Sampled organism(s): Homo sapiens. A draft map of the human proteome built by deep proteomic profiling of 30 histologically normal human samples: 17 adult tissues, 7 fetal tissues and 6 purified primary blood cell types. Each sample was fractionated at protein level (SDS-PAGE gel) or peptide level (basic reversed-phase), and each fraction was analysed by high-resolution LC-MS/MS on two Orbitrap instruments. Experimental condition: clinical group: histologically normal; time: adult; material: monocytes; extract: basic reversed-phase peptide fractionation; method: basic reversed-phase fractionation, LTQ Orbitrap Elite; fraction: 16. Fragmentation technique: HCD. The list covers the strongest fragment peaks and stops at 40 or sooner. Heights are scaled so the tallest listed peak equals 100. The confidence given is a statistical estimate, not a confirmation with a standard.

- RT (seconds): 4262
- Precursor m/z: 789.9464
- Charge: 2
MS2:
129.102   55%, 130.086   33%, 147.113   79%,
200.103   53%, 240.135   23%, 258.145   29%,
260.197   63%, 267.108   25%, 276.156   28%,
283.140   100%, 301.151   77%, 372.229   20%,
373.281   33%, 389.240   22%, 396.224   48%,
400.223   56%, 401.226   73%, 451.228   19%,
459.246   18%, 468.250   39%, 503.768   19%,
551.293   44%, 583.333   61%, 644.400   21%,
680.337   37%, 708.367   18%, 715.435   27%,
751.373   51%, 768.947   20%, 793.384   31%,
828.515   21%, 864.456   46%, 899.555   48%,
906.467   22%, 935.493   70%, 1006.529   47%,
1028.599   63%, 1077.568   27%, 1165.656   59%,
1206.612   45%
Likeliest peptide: (carb)-GVTLHEALAAAELLK
Conf.: firm, 99%
Mods: carbamylation on the N-terminus; Calculated mass: 1577.8777 Da; Cleavages seen: 13 of 14; Measured neutral mass: 1577.878 Da; Order not shown by the fragments: G1-V2
Assignments: {"b3-H2O+": 283.140, "y1+": 147.113, "b3+": 301.151, "b9+": 935.493, "y2+": 260.197, "y10+": 1028.599, "y11++": 583.333, "y11+": 1165.656, "y1-H2O+": 129.102, "b2+": 200.103, "b7+": 751.373, "b4-H2O+": 396.224, "y9+": 899.555, "b10+": 1006.529, "b8+": 864.456, "b12+": 1206.612, "b5+": 551.293, "b9++": 468.250, "b6+": 680.337, "y3+": 373.281, "y1-NH3+": 130.086, "y7+": 715.435, "b11+": 1077.568, "internal-HE": 267.108, "y8+": 828.515, "y6+": 644.400, "b10++": 503.768, "internal-LHEA": 451.228, "b9-H2O++": 459.246}